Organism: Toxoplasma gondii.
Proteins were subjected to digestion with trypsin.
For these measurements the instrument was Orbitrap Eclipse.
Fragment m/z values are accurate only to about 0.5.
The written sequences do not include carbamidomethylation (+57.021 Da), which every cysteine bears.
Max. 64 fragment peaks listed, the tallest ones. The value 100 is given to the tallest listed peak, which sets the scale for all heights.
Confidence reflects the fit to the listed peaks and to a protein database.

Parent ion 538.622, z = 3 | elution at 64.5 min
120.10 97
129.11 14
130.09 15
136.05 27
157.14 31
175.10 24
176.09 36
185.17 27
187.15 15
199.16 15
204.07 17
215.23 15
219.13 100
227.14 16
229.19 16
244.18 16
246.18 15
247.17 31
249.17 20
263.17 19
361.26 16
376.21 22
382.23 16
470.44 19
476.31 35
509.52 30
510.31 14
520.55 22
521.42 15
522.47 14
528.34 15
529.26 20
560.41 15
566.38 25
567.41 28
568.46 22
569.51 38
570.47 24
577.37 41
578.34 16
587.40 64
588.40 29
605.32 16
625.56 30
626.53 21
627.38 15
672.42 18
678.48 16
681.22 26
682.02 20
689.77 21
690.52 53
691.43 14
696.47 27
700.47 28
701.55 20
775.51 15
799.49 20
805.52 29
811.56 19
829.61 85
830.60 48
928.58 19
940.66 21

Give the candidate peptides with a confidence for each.
APAAAATAALDLTTEAR
Assignment confidence: 0.99

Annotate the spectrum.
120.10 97 unassigned
129.11 14 unassigned
130.09 15 unassigned
136.05 27 unassigned
157.14 31 y1-H2O
175.10 24 y1
176.09 36 unassigned
185.17 27 unassigned
187.15 15 unassigned
199.16 15 unassigned
204.07 17 unassigned
215.23 15 unassigned
219.13 100 unassigned
227.14 16 unassigned
229.19 16 y2-NH3
244.18 16 unassigned
246.18 15 y2
247.17 31 unassigned
249.17 20 unassigned
263.17 19 unassigned
361.26 16 unassigned
376.21 22 unassigned
382.23 16 b5
470.44 19 unassigned
476.31 35 y4
509.52 30 unassigned
510.31 14 unassigned
520.55 22 unassigned
521.42 15 unassigned
522.47 14 unassigned
528.34 15 unassigned
529.26 20 unassigned
560.41 15 unassigned
566.38 25 unassigned
567.41 28 unassigned
568.46 22 unassigned
569.51 38 unassigned
570.47 24 unassigned
577.37 41 y5
578.34 16 y5 iso1
587.40 64 unassigned
588.40 29 unassigned
605.32 16 unassigned
625.56 30 b8
626.53 21 unassigned
627.38 15 unassigned
672.42 18 y6-H2O
678.48 16 b9-H2O
681.22 26 unassigned
682.02 20 unassigned
689.77 21 unassigned
690.52 53 y6
691.43 14 y6 iso1
696.47 27 b9
700.47 28 unassigned
701.55 20 unassigned
775.51 15 unassigned
799.49 20 unassigned
805.52 29 y7
811.56 19 unassigned
829.61 85 unassigned
830.60 48 unassigned
928.58 19 unassigned
940.66 21 unassigned

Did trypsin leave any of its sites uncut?
No missed sites.

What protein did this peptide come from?
Transmembrane protein (TGME49_262560, S8F7W6), residues 138 to 154.

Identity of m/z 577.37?
m/z 577.37 corresponds to y5, i.e. the last 5 residues (TTEAR), charge 1+.